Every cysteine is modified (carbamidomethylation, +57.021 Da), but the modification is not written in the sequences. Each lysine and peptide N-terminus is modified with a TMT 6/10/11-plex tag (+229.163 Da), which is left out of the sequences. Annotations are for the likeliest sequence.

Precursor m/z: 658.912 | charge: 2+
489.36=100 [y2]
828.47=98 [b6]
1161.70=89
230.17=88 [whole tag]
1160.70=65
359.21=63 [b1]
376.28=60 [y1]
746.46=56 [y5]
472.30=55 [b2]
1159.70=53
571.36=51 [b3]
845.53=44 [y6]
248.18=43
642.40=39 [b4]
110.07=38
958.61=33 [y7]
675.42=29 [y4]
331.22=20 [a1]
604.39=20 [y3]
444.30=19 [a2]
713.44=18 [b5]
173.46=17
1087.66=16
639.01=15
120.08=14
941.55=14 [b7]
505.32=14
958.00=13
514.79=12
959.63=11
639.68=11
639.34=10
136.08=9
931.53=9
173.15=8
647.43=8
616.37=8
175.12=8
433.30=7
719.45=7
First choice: EIVAADLK [firm]
Mods: only the fixed ones
Theoretical neutral mass: 1315.8117 Da
Cleavages seen: 7 of 7
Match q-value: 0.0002
Stretches of unproven order: none

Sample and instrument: The sample was taken from Thermochaetoides thermophila. Digestion was done with trypsin. Acquisition: HCD on Q Exactive Plus.